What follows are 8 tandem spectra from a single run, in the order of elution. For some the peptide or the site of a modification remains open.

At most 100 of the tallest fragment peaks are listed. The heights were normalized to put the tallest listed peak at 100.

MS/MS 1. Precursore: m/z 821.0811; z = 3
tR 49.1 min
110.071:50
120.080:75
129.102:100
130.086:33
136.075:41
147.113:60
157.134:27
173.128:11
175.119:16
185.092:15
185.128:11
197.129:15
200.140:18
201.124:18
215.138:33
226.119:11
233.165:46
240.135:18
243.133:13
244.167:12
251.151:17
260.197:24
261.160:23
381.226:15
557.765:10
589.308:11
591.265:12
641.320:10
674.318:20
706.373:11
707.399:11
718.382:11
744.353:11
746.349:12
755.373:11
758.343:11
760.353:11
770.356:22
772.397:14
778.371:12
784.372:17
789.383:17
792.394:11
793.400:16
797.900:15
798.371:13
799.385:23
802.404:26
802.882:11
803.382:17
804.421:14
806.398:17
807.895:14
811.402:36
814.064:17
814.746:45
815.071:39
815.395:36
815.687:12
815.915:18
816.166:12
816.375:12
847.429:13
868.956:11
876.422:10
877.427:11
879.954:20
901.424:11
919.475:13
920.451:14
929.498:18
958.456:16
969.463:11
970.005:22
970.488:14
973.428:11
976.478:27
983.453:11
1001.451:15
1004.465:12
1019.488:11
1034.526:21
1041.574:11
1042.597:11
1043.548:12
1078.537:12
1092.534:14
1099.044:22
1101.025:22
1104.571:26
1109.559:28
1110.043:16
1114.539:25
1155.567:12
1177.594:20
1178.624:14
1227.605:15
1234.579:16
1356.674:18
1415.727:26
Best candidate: ELNAC[Carbamidomethyl]REQLLEKEEEISELK as its M+1 isotope
Conf.: 99%
Could also be: nothing close
Modified residues: carbamidomethylation on C5; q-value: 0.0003; Neutral mass: 2460.221 Da (M+1 peak); Residues the ladder does not order: E1-L2, N3-R6, E7-Q8, E14-E18
Fragment annotation: 147.113 -> y1; 260.197 -> y2; 847.429 -> y7; 976.478 -> y8; 1104.571 -> y9; 1109.559 -> y18 2+; 243.133 -> b2; 744.353 -> b6; 1001.451 -> b8; 1114.539 -> b9; 557.765 -> b9 2+; 1227.605 -> b10; 1356.674 -> b11; 1101.025 -> b18 2+; 129.102 -> y1-H2O; 130.086 -> y1-NH3; 958.456 -> y8-H2O; 1043.548 -> y17-H2O 2+; 983.453 -> b8-H2O; 215.138 -> a2; 814.746 -> precursor-H2O 3+; 815.071 -> precursor-NH3 3+

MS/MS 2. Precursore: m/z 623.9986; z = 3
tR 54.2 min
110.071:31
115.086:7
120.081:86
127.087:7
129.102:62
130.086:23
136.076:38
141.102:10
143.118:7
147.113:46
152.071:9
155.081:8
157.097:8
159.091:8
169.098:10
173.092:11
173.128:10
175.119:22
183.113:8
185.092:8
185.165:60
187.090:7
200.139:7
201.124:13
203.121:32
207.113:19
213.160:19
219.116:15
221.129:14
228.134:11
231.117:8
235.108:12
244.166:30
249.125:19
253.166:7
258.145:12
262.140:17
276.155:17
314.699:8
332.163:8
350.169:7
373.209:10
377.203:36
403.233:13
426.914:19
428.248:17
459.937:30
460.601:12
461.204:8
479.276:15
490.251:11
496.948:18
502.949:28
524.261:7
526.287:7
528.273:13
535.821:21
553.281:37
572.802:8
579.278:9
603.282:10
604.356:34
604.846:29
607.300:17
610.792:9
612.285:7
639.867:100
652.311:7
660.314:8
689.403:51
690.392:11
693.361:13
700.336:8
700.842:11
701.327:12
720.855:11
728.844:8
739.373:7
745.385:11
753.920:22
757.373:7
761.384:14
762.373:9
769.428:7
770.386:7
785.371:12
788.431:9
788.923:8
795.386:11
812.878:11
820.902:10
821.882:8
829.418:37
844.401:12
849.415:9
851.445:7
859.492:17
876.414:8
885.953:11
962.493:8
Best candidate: VIC[Trioxidation]EVAHITLDRSPLR
Conf.: 90%
Could also be: nothing close
Modified residues: trioxidation on C3; Precursor error: -2.1 ppm; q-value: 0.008; Neutral mass: 1868.974 Da; Residues the ladder does not order: T9-D11, R12-L15
Fragment annotation: 175.119 -> y1; 314.699 -> y5 2+; 479.276 -> y8 2+; 535.821 -> y9 2+; 604.356 -> y10 2+; 639.867 -> y11 2+; 689.403 -> y12 2+; 753.920 -> y13 2+; 502.949 -> y13 3+; 829.418 -> y14 2+; 553.281 -> y14 3+; 885.953 -> y15 2+; 213.160 -> b2; 228.134 -> y4-NH3 2+; 820.902 -> y14-NH3 2+; 185.165 -> a2; 110.071 -> Imm-H

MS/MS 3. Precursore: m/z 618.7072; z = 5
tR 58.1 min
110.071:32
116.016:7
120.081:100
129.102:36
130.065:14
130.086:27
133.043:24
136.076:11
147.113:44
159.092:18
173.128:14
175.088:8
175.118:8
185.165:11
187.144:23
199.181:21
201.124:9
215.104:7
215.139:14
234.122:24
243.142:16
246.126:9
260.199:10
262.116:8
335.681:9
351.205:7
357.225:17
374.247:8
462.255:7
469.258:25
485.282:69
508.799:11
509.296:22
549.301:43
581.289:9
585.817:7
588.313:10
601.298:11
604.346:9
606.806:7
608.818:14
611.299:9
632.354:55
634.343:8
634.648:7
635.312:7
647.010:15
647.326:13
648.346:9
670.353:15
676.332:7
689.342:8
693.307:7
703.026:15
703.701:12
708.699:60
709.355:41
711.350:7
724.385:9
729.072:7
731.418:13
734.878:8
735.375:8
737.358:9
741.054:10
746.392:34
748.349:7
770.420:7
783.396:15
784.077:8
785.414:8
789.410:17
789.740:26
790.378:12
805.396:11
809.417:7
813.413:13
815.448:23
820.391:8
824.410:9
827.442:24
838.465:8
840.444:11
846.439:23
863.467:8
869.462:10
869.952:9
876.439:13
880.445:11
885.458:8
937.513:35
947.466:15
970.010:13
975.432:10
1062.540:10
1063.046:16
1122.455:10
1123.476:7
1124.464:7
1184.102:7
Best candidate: NFSTC[Carbamidomethyl]LELGESLLQRQ[Deamidated]HQASDEIREK
Conf.: 40%
Could also be: NFSTC[Carbamidomethyl]LELGESLLQ[Deamidated]RQHQASDEIREK (40%); NFSTC[Carbamidomethyl]LELGESLLQRQHQ[Deamidated]ASDEIREK (5%)
The fragments leave the site open.
From protein: Spectrin beta chain, erythrocytic (Sptb, P15508); Neutral mass: 3088.500 Da
Fragment annotation (best match): 147.113 -> y1; 789.410 -> y6; 876.439 -> y7; 947.466 -> y8; 606.806 -> y10 2+; 813.413 -> y13 2+; 869.952 -> y14 2+; 970.010 -> y16 2+; 647.010 -> y16 3+; 1063.046 -> y18 2+; 1184.102 -> y20 2+; 789.740 -> y20 3+; 827.442 -> y21 3+; 262.116 -> b2; 129.102 -> y1-H2O; 130.086 -> y1-NH3; 234.122 -> a2; 110.071 -> Imm-H; 120.081 -> Imm-F; 133.043 -> Imm-C(cam)

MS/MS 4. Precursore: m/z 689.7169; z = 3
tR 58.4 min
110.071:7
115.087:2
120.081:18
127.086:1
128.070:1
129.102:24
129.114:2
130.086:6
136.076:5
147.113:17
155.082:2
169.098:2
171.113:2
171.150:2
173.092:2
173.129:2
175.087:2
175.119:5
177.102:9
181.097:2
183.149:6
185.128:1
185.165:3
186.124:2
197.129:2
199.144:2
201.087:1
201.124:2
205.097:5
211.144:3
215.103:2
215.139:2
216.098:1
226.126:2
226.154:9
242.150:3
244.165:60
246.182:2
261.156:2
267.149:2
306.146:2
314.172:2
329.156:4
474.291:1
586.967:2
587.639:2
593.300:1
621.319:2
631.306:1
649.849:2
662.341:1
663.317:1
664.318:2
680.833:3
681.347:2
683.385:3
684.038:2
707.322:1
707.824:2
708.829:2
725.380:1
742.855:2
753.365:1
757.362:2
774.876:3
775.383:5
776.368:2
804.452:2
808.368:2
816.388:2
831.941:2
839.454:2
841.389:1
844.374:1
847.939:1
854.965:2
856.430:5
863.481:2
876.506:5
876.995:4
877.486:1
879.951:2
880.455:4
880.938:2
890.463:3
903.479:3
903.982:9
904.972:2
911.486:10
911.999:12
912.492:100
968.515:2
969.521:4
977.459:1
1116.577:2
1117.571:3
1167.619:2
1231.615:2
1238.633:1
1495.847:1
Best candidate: RGDVLAAW[Oxidation]SGIRPLVTDPK
Conf.: 35%
Could also be: nothing close
Neutral mass: 2066.129 Da
Fragment annotation: 147.113 -> y1; 244.165 -> y2; 329.156 -> b3; 683.385 -> b7; 649.849 -> b12 2+; 804.452 -> b15 2+; 854.965 -> b16 2+; 912.492 -> b17 2+; 129.102 -> y1-H2O; 130.086 -> y1-NH3; 226.154 -> y2-H2O; 903.479 -> b17-H2O 2+; 903.982 -> b17-NH3 2+; 129.114 -> a1; 684.038 -> precursor-NH3 3+; 171.113 -> internal-GI; 173.129 -> internal-VT-CO; 183.149 -> internal-PL-CO; 185.128 -> internal-LA; 201.124 -> internal-VT; 211.144 -> internal-PL; 215.103 -> internal-DV

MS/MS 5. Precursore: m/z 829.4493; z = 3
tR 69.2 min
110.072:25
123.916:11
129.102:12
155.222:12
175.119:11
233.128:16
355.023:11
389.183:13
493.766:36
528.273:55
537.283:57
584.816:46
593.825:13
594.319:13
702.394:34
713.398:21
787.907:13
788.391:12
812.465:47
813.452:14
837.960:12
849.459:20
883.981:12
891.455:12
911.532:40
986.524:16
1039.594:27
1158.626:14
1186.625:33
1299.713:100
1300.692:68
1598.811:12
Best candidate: VRAFLDFHSLPYQVVEVNPVR as its M+1 isotope
Conf.: 99%
Could also be: nothing close
Modified residues: none; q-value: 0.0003; From protein: Prostaglandin E synthase 2 (Ptges2, Q8BWM0); Neutral mass: 2485.326 Da (M+1 peak); Residues the ladder does not order: V1-D6, P11-Y12, E16-V20
Fragment annotation: 175.119 -> y1; 713.398 -> y6; 812.465 -> y7; 911.532 -> y8; 1039.594 -> y9; 1299.713 -> y11; 702.394 -> b6; 849.459 -> b7; 986.524 -> b8; 493.766 -> b8 2+; 537.283 -> b9 2+; 593.825 -> b10 2+; 787.907 -> b13 2+; 528.273 -> b9-H2O 2+; 584.816 -> b10-H2O 2+; 389.183 -> internal-PYQ; 110.072 -> Imm-H

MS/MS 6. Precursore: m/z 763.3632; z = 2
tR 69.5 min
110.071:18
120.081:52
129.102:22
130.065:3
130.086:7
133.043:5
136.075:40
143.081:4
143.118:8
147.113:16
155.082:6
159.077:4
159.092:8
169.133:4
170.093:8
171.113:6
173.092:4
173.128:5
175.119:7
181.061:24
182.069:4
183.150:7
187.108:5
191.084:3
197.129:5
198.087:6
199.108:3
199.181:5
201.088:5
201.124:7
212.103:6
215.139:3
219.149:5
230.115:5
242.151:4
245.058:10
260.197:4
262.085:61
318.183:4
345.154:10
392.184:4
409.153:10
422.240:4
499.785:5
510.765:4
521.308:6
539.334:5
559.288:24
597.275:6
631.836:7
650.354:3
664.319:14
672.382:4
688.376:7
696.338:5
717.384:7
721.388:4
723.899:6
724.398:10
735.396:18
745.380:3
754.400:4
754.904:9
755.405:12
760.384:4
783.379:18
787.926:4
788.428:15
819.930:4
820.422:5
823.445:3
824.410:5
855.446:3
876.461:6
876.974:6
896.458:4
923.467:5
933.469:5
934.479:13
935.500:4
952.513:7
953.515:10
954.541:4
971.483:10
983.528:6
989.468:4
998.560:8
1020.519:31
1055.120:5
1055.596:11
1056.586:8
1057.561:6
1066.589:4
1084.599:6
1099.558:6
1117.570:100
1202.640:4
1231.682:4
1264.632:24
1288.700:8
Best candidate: NM[Oxidation]FPPNLVEACFK
Conf.: 99%
Could also be: nothing close
Modified residues: oxidation on M2; Precursor error: +0.9 ppm; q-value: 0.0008; Neutral mass: 1524.712 Da; Residues the ladder does not order: N1-M2, N6-L7, E9-F12
Fragment annotation: 147.113 -> y1; 597.275 -> y5; 696.338 -> y6; 923.467 -> y8; 1020.519 -> y9; 510.765 -> y9 2+; 1117.570 -> y10; 559.288 -> y10 2+; 1264.632 -> y11; 262.085 -> b2; 409.153 -> b3; 129.102 -> y1-H2O; 130.086 -> y1-NH3; 1099.558 -> y10-H2O; 198.087 -> b2-CH4SO; 245.058 -> b2-NH3; 345.154 -> b3-CH4SO; 422.240 -> internal-PPNL; 521.308 -> internal-PPNLV; 650.354 -> internal-PPNLVE; 120.081 -> Imm-F

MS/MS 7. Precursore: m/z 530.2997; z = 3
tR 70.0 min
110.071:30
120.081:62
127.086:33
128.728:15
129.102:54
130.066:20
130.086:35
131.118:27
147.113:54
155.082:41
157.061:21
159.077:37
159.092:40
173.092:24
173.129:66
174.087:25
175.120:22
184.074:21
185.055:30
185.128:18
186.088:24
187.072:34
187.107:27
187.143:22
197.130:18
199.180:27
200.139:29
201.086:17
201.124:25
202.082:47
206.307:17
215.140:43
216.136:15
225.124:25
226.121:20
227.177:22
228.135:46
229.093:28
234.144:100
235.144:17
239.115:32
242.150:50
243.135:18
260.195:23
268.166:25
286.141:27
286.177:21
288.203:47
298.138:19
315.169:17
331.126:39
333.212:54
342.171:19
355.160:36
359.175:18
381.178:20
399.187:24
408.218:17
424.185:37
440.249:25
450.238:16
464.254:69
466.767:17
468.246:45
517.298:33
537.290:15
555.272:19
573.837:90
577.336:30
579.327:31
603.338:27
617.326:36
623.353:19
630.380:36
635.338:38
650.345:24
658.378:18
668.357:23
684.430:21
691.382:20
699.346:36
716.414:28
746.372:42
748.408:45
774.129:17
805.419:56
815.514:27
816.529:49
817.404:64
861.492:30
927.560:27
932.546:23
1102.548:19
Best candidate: GPAEILSLNNLMVSK as its M+3 isotope
Conf.: 90%
Could also be: nothing close
Modified residues: none; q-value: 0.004; Neutral mass: 1587.877 Da (M+3 peak); Residues the ladder does not order: G1-P2, L6-S7
Fragment annotation: 147.113 -> y1; 234.144 -> y2; 333.212 -> y3; 464.254 -> y4; 577.336 -> y5; 691.382 -> y6; 805.419 -> y7; 155.082 -> b2; 226.121 -> b3; 355.160 -> b4; 468.246 -> b5; 668.357 -> b7; 129.102 -> y1-H2O; 130.086 -> y1-NH3; 216.136 -> y2-H2O; 450.238 -> b5-H2O; 650.345 -> b7-H2O; 127.086 -> a2; 440.249 -> a5; 298.138 -> internal-PAE; 359.175 -> internal-NLM

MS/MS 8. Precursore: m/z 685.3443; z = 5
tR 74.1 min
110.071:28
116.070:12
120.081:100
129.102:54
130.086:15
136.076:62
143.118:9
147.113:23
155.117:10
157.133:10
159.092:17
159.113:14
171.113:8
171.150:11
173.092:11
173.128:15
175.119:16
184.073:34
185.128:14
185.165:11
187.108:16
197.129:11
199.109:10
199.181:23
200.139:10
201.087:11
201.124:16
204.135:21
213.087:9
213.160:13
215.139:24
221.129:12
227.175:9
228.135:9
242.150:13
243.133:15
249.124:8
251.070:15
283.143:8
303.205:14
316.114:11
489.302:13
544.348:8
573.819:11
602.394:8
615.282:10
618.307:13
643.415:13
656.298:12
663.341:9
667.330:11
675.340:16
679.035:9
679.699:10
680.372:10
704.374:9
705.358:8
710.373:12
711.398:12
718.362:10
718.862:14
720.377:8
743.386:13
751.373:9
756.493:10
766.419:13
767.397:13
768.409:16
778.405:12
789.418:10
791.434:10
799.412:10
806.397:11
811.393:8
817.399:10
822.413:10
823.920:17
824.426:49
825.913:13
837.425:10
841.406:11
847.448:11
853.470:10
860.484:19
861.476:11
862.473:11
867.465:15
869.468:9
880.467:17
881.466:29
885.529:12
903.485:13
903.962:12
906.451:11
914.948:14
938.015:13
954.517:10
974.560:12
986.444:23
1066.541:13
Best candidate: unassigned
Neutral mass: 3421.685 Da

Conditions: The study's record names Homo sapiens and Mus musculus. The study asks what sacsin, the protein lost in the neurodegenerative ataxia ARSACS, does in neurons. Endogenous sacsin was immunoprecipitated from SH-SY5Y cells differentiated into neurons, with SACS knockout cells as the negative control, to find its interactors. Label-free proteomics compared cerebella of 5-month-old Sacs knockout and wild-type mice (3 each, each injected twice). Experimental condition: strain: C57BL/6; material: cerebellum; genotype: wild type; extract: whole tissue lysate (8 M urea); method: Orbitrap Exploris 480. Digestion was done with trypsin. Frag. method: HCD.